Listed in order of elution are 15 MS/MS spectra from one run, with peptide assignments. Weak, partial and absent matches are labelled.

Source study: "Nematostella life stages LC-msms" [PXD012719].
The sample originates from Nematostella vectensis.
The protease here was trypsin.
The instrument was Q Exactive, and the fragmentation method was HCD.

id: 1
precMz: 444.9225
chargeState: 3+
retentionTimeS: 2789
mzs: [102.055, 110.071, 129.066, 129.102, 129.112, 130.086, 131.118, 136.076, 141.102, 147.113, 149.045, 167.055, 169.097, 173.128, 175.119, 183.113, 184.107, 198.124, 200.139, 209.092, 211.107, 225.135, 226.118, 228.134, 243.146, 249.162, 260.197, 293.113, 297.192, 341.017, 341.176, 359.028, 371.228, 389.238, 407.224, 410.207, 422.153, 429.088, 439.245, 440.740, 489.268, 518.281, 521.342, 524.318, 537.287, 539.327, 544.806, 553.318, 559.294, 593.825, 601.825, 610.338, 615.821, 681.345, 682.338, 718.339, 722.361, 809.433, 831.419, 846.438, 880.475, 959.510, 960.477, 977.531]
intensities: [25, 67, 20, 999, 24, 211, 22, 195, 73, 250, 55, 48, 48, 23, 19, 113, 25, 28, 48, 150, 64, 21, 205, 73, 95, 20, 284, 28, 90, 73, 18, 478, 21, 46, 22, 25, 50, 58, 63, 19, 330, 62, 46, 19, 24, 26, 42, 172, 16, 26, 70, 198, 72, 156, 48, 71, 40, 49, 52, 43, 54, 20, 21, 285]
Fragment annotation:
| m/z | ion |
|---|---|
| 147.113 | y1 |
| 260.197 | y2 |
| 389.238 | y3 |
| 518.281 | y4 |
| 681.345 | y5 |
| 341.176 | y5(2+) |
| 809.433 | y6 |
| 880.475 | y7 |
| 440.740 | y7(2+) |
| 977.531 | y8 |
| 489.268 | y8(2+) |
| 553.318 | y9(2+) |
| 610.338 | y10(2+) |
| 407.224 | y10(3+) |
| 228.134 | b2 |
| 524.318 | b5 |
| 537.287 | b9(2+) |
| 593.825 | b10(2+) |
| 129.102 | y1-H2O |
| 130.086 | y1-NH3 |
| 371.228 | y3-H2O |
| 959.510 | y8-H2O |
| 544.806 | y9-NH3(2+) |
| 601.825 | y10-NH3(2+) |
| 211.107 | b2-NH3 |
| 200.139 | a2 |
| 439.245 | prec-NH3(3+) |
| 141.102 | PA-CO internal |
| 169.097 | PA internal |
| 243.146 | NK internal |
| 293.113 | YE internal |
| 297.192 | KPA internal |
| 422.153 | YEE internal |
| 718.339 | PAKYEE internal |
| 102.055 | immonium E |
| 136.076 | immonium Y |
Sequences that fit:
  LNKPAKYEEIK: low
  LKNPAKYEEIK: very low
These differ by one swap of neighbours.

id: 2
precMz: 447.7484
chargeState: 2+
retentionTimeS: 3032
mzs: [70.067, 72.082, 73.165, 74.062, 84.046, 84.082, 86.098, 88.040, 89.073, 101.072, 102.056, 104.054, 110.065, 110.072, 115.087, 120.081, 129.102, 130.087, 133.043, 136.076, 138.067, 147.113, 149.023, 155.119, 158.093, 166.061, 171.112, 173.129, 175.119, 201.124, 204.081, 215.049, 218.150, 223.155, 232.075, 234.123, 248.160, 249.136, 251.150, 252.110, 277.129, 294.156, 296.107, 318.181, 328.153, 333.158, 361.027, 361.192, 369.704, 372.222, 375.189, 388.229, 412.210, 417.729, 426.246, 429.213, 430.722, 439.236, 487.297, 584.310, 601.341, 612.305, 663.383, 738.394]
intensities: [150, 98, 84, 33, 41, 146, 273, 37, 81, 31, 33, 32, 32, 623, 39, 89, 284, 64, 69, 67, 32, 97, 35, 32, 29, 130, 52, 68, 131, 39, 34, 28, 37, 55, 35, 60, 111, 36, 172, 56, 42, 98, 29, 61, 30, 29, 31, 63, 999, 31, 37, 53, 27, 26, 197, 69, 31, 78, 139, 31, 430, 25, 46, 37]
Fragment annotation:
| m/z | ion |
|---|---|
| 175.119 | y1 |
| 388.229 | y3 |
| 487.297 | y4 |
| 601.341 | y5 |
| 738.394 | y6 |
| 369.704 | y6(2+) |
| 294.156 | b2 |
| 158.093 | y1-NH3 |
| 584.310 | y5-NH3 |
| 361.192 | y6-NH3(2+) |
| 129.102 | a1 |
| 439.236 | prec-NH3(2+) |
| 252.110 | HN internal |
| 72.082 | immonium V |
| 86.098 | immonium L/I |
| 110.072 | immonium H |
Sequences that fit:
  (carb)-IHNVNVR: high

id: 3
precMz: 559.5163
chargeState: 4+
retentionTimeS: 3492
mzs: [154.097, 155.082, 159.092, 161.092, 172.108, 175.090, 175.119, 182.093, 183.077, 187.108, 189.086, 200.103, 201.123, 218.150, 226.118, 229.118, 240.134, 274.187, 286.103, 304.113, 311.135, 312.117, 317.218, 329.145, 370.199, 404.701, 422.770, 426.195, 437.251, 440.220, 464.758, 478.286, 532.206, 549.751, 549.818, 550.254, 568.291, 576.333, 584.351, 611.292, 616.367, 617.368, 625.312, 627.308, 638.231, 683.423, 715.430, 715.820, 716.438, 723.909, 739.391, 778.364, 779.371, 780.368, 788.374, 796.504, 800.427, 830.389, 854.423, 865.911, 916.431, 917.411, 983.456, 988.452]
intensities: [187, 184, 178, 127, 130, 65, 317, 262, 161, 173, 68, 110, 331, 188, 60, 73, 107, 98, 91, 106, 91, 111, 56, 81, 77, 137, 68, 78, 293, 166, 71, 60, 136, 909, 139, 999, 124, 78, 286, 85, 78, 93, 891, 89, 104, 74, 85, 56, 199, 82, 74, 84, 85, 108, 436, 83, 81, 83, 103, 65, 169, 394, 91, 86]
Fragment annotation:
| m/z | ion |
|---|---|
| 175.119 | y1 |
| 576.333 | y4 |
| 739.391 | y5 |
| 370.199 | y5(2+) |
| 854.423 | y6 |
| 983.456 | y7 |
| 715.820 | y11(2+) |
| 830.389 | y13(2+) |
| 865.911 | y14(2+) |
| 916.431 | y15(2+) |
| 611.292 | y15(3+) |
| 189.086 | b2 |
| 304.113 | b3 |
| 286.103 | b3-H2O |
| 161.092 | a2 |
Sequences that fit:
  TSDVTATKGNEFEDYC(cam)LKR via the M+1 peak: high

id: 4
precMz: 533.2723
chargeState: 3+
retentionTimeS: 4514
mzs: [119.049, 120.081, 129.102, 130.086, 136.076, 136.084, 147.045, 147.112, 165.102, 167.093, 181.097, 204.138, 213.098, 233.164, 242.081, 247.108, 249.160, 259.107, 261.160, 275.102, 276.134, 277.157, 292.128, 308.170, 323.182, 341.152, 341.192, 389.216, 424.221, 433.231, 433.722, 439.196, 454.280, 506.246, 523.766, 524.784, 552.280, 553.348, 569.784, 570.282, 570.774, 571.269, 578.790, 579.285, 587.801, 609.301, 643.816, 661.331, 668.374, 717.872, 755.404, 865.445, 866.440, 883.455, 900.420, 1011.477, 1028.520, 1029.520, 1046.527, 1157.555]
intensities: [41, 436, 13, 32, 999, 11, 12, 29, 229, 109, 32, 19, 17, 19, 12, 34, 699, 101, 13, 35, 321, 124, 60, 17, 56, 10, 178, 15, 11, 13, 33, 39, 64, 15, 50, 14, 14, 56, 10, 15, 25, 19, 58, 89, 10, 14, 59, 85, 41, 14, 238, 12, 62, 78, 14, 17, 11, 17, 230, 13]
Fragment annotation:
| m/z | ion |
|---|---|
| 147.112 | y1 |
| 341.192 | y2 |
| 454.280 | y3 |
| 553.348 | y4 |
| 668.374 | y5 |
| 755.404 | y6 |
| 883.455 | y7 |
| 1046.527 | y8 |
| 523.766 | y8(2+) |
| 587.801 | y9(2+) |
| 661.331 | y10(2+) |
| 717.872 | y11(2+) |
| 277.157 | b2 |
| 424.221 | b3 |
| 552.280 | b4 |
| 129.102 | y1-H2O |
| 130.086 | y1-NH3 |
| 323.182 | y2-H2O |
| 865.445 | y7-H2O |
| 866.440 | y7-NH3 |
| 433.231 | y7-H2O(2+) |
| 433.722 | y7-NH3(2+) |
| 1028.520 | y8-H2O |
| 1157.555 | y9-NH3 |
| 578.790 | y9-H2O(2+) |
| 579.285 | y9-NH3(2+) |
| 249.160 | a2 |
| 233.164 | IF-CO internal |
| 261.160 | IF internal |
| 276.134 | FQ internal |
| 292.128 | QY internal |
| 308.170 | IH(cam) internal |
| 389.216 | IFQ internal |
| 439.196 | FQY internal |
| 120.081 | immonium F |
| 136.076 | immonium Y |
Sequences that fit:
  YIFQYQSDVIH(cam)K: moderate

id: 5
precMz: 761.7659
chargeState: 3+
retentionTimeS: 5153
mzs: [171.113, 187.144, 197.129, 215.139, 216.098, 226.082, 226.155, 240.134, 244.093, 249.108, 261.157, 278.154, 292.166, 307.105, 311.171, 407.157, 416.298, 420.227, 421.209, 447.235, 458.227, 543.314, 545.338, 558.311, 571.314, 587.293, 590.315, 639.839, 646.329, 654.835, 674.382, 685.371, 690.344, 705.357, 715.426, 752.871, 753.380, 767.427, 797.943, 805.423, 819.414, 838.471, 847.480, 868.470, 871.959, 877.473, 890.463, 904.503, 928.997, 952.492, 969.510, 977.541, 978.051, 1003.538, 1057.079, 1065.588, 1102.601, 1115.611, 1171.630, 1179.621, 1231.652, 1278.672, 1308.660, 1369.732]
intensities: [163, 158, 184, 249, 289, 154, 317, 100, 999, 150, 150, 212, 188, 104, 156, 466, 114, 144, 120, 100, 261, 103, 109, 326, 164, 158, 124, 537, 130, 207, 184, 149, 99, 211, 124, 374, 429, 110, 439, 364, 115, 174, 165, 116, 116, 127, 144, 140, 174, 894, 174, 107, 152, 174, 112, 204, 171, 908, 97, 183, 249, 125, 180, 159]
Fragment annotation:
| m/z | ion |
|---|---|
| 690.344 | y6 |
| 1171.630 | y11 |
| 1369.732 | y13 |
| 685.371 | y13(2+) |
| 797.943 | y15(2+) |
| 847.480 | y16(2+) |
| 171.113 | b2 |
| 838.471 | y16-H2O(2+) |
| 240.134 | b3-H2O |
| 311.171 | b4-H2O |
Sequences that fit:
  GISAFLVPKPTPGLTLGNKEDK via the M+1 peak: high

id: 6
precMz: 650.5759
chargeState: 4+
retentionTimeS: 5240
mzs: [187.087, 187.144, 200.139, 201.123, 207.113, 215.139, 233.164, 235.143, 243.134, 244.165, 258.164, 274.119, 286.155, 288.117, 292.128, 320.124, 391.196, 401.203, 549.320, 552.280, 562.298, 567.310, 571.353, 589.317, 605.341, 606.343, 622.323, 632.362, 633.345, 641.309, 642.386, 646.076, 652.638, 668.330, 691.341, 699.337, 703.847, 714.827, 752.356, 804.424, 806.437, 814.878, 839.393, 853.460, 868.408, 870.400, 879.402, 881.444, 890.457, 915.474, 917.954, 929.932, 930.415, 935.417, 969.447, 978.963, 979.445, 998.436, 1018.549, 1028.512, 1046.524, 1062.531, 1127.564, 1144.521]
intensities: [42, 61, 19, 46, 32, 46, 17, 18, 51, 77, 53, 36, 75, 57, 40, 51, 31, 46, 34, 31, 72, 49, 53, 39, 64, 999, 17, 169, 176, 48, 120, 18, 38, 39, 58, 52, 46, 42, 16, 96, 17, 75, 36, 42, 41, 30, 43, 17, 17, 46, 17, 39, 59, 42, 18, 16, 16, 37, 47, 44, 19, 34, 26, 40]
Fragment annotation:
| m/z | ion |
|---|---|
| 567.310 | y4 |
| 868.408 | y7 |
| 1144.521 | y9 |
| 714.827 | y11(2+) |
| 814.878 | y13(2+) |
| 879.402 | y14(2+) |
| 929.932 | y15(2+) |
| 652.638 | y16(3+) |
| 752.356 | y19(3+) |
| 571.353 | b5 |
| 642.386 | b6 |
| 979.445 | y8-H2O |
| 870.400 | y14-H2O(2+) |
| 969.447 | y16-H2O(2+) |
Sequences that fit:
  KLTLDAPTESIFHFEGEDYKEK via the M+2 peak: high

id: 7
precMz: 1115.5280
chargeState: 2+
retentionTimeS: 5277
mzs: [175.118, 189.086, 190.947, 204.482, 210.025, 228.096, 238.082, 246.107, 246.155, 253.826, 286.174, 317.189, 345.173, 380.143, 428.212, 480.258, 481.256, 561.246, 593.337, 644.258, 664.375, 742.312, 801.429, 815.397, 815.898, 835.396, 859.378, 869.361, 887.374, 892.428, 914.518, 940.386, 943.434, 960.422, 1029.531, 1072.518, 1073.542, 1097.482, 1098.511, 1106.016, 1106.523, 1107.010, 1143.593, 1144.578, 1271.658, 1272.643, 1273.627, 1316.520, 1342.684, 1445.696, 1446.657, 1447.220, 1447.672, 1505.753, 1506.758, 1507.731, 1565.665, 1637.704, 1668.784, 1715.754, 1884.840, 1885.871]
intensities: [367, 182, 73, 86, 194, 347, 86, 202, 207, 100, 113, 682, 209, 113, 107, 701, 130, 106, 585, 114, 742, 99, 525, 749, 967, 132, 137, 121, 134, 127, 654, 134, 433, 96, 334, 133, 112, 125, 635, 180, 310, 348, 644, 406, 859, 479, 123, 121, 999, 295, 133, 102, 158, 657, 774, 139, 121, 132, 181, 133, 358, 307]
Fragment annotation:
| m/z | ion |
|---|---|
| 175.118 | y1 |
| 246.155 | y2 |
| 317.189 | y3 |
| 480.258 | y4 |
| 593.337 | y5 |
| 664.375 | y6 |
| 801.429 | y7 |
| 914.518 | y8 |
| 1029.531 | y9 |
| 1143.593 | y10 |
| 1271.658 | y11 |
| 1342.684 | y12 |
| 1505.753 | y13 |
| 1668.784 | y14 |
| 892.428 | y15(2+) |
| 1884.840 | y16 |
| 189.086 | b2 |
| 246.107 | b3 |
| 345.173 | b4 |
| 561.246 | b6 |
| 887.374 | b8 |
| 1565.665 | b14 |
| 228.096 | b3-H2O |
| 428.212 | b5-H2O |
| 869.361 | b8-H2O |
| 940.386 | b9-H2O |
| 859.378 | a8 |
| 1106.016 | prec-H2O(2+) |
| 1106.523 | prec-NH3(2+) |
| 380.143 | TDY internal |
| 1506.758 | y13 iso1 |
Sequences that fit:
  TSGVTDYYAQNDLHALYAAR via the M+1 peak: low
  TSGVTDYYAQ(deam)NDLHALYAAR: very low
  TSGVTDYYAQN(deam)DLHALYAAR: very low

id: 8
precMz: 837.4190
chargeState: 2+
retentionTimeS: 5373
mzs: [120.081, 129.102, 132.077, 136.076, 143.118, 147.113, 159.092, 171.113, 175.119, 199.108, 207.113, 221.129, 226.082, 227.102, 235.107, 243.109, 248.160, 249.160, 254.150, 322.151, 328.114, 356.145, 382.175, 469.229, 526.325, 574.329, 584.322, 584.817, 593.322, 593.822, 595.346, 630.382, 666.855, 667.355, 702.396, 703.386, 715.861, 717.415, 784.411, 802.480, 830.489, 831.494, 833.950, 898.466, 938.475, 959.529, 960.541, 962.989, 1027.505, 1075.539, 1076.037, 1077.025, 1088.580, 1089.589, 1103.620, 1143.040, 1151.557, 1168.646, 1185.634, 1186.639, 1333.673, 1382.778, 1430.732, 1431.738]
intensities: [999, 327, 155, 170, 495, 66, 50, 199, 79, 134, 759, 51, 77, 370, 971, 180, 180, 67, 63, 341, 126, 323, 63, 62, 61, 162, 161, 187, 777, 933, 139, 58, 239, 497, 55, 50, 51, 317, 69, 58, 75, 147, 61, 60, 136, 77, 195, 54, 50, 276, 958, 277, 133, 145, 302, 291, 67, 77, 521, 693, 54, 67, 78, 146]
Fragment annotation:
| m/z | ion |
|---|---|
| 175.119 | y1 |
| 802.480 | y7 |
| 1103.620 | y10 |
| 1333.673 | y12 |
| 1430.732 | y13 |
| 715.861 | y13(2+) |
| 243.109 | b2 |
| 226.082 | b2-NH3 |
| 322.151 | b3-H2O |
| 120.081 | immonium F |
| 1431.738 | y13 iso1 |
Sequences that fit:
  NQPDDPGFTVVLSQR via the M+1 peak: moderate

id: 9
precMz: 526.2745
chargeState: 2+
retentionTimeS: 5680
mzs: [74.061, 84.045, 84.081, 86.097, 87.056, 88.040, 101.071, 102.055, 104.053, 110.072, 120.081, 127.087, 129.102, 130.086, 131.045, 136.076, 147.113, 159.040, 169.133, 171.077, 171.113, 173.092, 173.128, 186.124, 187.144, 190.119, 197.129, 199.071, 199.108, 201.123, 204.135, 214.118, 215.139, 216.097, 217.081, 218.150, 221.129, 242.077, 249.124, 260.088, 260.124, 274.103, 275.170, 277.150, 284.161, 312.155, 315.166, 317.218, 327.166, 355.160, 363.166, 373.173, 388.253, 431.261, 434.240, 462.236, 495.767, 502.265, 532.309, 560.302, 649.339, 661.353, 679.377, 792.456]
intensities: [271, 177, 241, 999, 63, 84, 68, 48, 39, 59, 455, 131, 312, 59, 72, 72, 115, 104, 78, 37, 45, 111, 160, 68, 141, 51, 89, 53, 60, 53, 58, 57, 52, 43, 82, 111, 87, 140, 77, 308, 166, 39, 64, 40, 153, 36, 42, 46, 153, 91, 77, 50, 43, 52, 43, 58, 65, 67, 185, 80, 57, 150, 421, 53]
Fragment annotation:
| m/z | ion |
|---|---|
| 147.113 | y1 |
| 218.150 | y2 |
| 317.218 | y3 |
| 431.261 | y4 |
| 532.309 | y5 |
| 679.377 | y6 |
| 792.456 | y7 |
| 159.040 | b1 |
| 260.088 | b2 |
| 373.173 | b3 |
| 129.102 | y1-H2O |
| 130.086 | y1-NH3 |
| 201.123 | y2-NH3 |
| 242.077 | b2-H2O |
| 355.160 | b3-H2O |
| 131.045 | a1 |
| 171.113 | VA internal |
| 186.124 | NV-CO internal |
| 187.144 | TI-CO internal |
| 197.129 | TI-H2O internal |
| 214.118 | NV internal |
| 215.139 | TI internal |
| 216.097 | TN internal |
| 221.129 | FT-CO internal |
| 249.124 | FT internal |
| 315.166 | TNV internal |
| 363.166 | FTN internal |
| 462.236 | FTNV internal |
| 74.061 | immonium T |
| 84.081 | immonium K-NH3 |
| 86.097 | immonium L/I |
| 87.056 | immonium N |
| 88.040 | immonium D |
| 120.081 | immonium F |
Sequences that fit:
  (carb)-DTIFTNVAK: high

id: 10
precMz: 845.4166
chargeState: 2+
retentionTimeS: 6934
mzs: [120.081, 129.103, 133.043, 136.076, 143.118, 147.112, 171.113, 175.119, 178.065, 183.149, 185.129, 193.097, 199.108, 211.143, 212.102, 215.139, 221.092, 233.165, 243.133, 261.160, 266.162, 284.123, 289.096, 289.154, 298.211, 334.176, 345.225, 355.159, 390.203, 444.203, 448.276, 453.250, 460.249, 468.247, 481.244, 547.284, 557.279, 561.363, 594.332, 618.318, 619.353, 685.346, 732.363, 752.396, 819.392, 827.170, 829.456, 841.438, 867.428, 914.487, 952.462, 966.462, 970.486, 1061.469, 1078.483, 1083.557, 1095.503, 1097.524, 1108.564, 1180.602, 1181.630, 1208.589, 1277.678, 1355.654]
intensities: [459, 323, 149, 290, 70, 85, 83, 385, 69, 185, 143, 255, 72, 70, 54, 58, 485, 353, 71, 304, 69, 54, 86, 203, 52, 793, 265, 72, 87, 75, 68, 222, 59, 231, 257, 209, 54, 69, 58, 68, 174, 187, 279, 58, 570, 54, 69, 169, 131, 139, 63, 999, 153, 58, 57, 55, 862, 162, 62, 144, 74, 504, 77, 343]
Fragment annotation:
| m/z | ion |
|---|---|
| 175.119 | y1 |
| 345.225 | y3 |
| 460.249 | y4 |
| 547.284 | y5 |
| 618.318 | y6 |
| 732.363 | y7 |
| 819.392 | y8 |
| 966.462 | y9 |
| 1095.503 | y10 |
| 1208.589 | y11 |
| 1355.654 | y12 |
| 221.092 | b2 |
| 334.176 | b3 |
| 481.244 | b4 |
| 594.332 | b5 |
| 1078.483 | y10-NH3 |
| 193.097 | a2 |
| 453.250 | a4 |
| 143.118 | AV-CO internal |
| 171.113 | AV internal |
| 215.139 | LE-CO internal |
| 233.165 | IF-CO internal |
| 243.133 | LE internal |
| 261.160 | IF internal |
| 390.203 | FLE internal |
| 120.081 | immonium F |
| 136.076 | immonium Y |
Sequences that fit:
  GYIFLEFSNASDAVR via the M+1 peak: very high

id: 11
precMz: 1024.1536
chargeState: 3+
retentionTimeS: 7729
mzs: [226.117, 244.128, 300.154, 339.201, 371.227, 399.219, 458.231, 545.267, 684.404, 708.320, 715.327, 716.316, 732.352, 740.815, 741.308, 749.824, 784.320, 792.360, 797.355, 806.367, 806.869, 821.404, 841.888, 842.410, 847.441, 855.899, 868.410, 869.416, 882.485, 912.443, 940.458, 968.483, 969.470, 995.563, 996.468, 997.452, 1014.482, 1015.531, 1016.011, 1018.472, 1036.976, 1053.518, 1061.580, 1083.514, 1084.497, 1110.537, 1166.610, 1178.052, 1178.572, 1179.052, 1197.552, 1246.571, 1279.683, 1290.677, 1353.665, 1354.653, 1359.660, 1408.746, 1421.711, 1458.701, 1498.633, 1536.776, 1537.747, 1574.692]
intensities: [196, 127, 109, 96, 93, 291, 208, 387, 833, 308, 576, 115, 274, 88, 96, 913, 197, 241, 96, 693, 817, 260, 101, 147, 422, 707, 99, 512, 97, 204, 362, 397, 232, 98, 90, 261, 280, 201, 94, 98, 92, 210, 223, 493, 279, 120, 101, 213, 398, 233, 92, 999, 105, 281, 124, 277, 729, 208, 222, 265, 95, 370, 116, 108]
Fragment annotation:
| m/z | ion |
|---|---|
| 458.231 | y4 |
| 545.267 | y5 |
| 708.320 | y6 |
| 821.404 | y7 |
| 968.483 | y8 |
| 1083.514 | y9 |
| 1246.571 | y10 |
| 1359.660 | y11 |
| 1458.701 | y12 |
| 1178.052 | y20(2+) |
| 244.128 | b2 |
| 715.327 | b6 |
| 1498.633 | b13 |
| 749.824 | b13(2+) |
| 806.367 | b14(2+) |
| 855.899 | b15(2+) |
| 912.443 | b16(2+) |
| 226.117 | b2-H2O |
| 339.201 | b3-H2O |
| 740.815 | b13-H2O(2+) |
| 741.308 | b13-NH3(2+) |
| 797.355 | b14-H2O(2+) |
| 300.154 | ADL internal |
| 371.227 | KIE internal |
| 806.869 | b14(2+) iso1 |
Sequences that fit:
  DKIENDPHDTFADLVIYDFLYSHSSK via the M+1 peak: high

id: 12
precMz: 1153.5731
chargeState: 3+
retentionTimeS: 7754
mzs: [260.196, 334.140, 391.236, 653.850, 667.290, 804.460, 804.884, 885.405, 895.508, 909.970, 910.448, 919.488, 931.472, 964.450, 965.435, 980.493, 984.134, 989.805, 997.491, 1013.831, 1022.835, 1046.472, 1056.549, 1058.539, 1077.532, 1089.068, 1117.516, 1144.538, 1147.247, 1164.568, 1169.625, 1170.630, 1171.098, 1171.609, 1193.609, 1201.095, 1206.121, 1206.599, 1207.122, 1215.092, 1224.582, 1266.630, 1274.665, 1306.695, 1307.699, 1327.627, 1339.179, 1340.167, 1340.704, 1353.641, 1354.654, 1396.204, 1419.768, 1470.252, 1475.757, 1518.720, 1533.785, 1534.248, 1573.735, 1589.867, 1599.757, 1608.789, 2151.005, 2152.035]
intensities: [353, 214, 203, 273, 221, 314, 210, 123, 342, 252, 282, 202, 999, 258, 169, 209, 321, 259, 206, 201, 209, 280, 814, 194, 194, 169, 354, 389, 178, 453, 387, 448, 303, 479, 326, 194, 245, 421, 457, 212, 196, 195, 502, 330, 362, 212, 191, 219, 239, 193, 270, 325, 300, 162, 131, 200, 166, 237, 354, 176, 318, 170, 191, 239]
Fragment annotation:
| m/z | ion |
|---|---|
| 260.196 | y2 |
| 391.236 | y3 |
| 804.460 | y7 |
| 919.488 | y8 |
| 1056.549 | y9 |
| 1169.625 | y10 |
| 1306.695 | y11 |
| 653.850 | y11(2+) |
| 1419.768 | y12 |
| 1589.867 | y14 |
| 895.508 | y16(2+) |
| 1089.068 | y20(2+) |
| 1206.121 | y22(2+) |
| 1274.665 | y23(2+) |
| 1339.179 | y24(2+) |
| 334.140 | b3 |
| 667.290 | b5 |
| 1046.472 | b8 |
| 1117.516 | b9 |
| 2151.005 | b19 |
| 1144.538 | b20(2+) |
| 1201.095 | b21(2+) |
| 1147.247 | prec-NH3(3+) |
| 1170.630 | y10 iso1 |
| 1307.699 | y11 iso1 |
Sequences that fit:
  AFDWFLEHAYNTGDTVGILHIHDLSNVMIK via the M+2 peak: high

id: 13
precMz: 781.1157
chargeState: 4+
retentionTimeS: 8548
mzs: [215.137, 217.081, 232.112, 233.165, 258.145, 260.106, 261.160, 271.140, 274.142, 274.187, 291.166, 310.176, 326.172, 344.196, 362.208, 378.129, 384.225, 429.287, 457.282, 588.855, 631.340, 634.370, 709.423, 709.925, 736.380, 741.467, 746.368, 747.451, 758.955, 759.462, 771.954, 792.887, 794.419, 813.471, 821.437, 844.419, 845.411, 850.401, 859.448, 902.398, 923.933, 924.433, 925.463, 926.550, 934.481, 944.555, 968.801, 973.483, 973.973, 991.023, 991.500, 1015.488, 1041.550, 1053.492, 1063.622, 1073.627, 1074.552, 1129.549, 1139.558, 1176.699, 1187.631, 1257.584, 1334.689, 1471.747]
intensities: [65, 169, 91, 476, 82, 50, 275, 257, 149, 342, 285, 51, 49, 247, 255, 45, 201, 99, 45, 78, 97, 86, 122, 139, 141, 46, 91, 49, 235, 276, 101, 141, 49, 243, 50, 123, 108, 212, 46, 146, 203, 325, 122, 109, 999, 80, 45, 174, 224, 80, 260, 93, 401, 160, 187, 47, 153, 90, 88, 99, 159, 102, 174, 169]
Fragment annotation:
| m/z | ion |
|---|---|
| 310.176 | y2 |
| 844.419 | y8 |
| 991.500 | y9 |
| 1257.584 | y11 |
| 792.887 | y14(2+) |
| 850.401 | y15(2+) |
| 923.933 | y16(2+) |
| 973.483 | y17(2+) |
| 1053.492 | y18(2+) |
| 968.801 | y25(3+) |
| 217.081 | b2 |
| 902.398 | b8 |
| 1015.488 | b9 |
| 1129.549 | y20-H2O(2+) |
| 924.433 | y16(2+) iso1 |
Sequences that fit:
  SEADKQWGLC(cam)VFDDVIEHFGTASFAYK via the M+1 peak: high

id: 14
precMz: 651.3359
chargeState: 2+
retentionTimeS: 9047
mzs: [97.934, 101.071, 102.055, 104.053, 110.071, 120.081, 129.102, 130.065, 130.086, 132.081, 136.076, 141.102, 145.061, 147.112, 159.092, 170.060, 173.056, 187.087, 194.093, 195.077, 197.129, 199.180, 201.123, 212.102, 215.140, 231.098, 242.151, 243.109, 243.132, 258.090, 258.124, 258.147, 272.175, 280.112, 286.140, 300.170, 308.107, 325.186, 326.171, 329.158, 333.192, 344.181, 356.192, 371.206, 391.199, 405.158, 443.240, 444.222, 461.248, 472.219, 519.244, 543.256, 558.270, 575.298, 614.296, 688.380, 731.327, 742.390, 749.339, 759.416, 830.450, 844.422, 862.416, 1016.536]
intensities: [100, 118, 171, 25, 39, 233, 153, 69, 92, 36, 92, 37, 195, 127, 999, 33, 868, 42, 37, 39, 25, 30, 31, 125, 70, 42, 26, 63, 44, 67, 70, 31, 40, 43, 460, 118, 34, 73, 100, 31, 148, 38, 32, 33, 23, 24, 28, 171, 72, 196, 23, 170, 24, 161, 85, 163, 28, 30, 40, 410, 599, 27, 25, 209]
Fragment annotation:
| m/z | ion |
|---|---|
| 147.112 | y1 |
| 333.192 | y2 |
| 461.248 | y3 |
| 575.298 | y4 |
| 688.380 | y5 |
| 759.416 | y6 |
| 830.450 | y7 |
| 1016.536 | y8 |
| 173.056 | b1 |
| 286.140 | b2 |
| 472.219 | b3 |
| 543.256 | b4 |
| 614.296 | b5 |
| 129.102 | y1-H2O |
| 130.086 | y1-NH3 |
| 443.240 | y3-H2O |
| 558.270 | y4-NH3 |
| 742.390 | y6-NH3 |
| 145.061 | a1 |
| 258.147 | a2 |
| 444.222 | a3 |
| 243.109 | NQ internal |
| 258.124 | WA internal |
| 272.175 | LW-CO internal |
| 300.170 | LW internal |
| 329.158 | WAA internal |
| 356.192 | LNQ internal |
| 371.206 | LWA internal |
| 101.071 | immonium Q |
| 102.055 | immonium E |
| 159.092 | immonium W |
Sequences that fit:
  (carb)-ELWAALNQWK: high

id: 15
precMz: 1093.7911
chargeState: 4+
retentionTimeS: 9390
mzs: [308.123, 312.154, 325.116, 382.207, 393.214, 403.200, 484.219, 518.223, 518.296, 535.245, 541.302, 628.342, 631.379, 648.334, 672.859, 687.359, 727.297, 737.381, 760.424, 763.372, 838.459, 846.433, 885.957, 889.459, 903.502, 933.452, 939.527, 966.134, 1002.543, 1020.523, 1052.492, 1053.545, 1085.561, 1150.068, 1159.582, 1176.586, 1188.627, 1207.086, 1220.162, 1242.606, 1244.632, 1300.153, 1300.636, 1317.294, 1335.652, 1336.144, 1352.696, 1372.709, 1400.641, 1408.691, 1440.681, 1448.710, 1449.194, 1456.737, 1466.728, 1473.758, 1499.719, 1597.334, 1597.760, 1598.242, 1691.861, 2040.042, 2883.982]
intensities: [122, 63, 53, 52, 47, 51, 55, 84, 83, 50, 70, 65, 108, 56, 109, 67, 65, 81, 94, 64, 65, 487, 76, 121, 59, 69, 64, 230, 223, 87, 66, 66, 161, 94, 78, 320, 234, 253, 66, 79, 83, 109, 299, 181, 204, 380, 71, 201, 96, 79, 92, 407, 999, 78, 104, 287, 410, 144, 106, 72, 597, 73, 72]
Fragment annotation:
| m/z | ion |
|---|---|
| 518.296 | y4 |
| 631.379 | y5 |
| 760.424 | y6 |
| 889.459 | y7 |
| 1002.543 | y8 |
| 1188.627 | y9 |
| 1466.728 | y11 |
| 1691.861 | y13 |
| 846.433 | y13(2+) |
| 1085.561 | y17(2+) |
| 1150.068 | y18(2+) |
| 1300.636 | y20(2+) |
| 1336.144 | y21(2+) |
| 1400.641 | y22(2+) |
| 1449.194 | y23(2+) |
| 1499.719 | y24(2+) |
| 1597.760 | y26(2+) |
| 1317.294 | y33(3+) |
| 308.123 | b3 |
| 535.245 | b5 |
| 648.334 | b6 |
| 763.372 | b7 |
| 933.452 | b9 |
| 1176.586 | b11 |
| 1372.709 | b13 |
| 1473.758 | b14 |
| 737.381 | b14(2+) |
| 885.957 | b17(2+) |
| 1448.710 | y11-H2O |
| 1440.681 | y23-NH3(2+) |
| 403.200 | b4-H2O |
| 518.223 | b5-NH3 |
| 1159.582 | b11-NH3 |
| 1456.737 | b14-NH3 |
| 312.154 | DPV internal |
| 484.219 | PEAW internal |
Sequences that fit:
  YGSLNLDGLKDPVTPEAWN(deam)EMFSIPKDYWLEELTELR via the M+2 peak: low
  YGSLNLDGLKDPVTPEAWNEMFSIPKDYWLEELTELR via the M+3 peak: very low
The extra dalton could be deamidation or an isotope peak.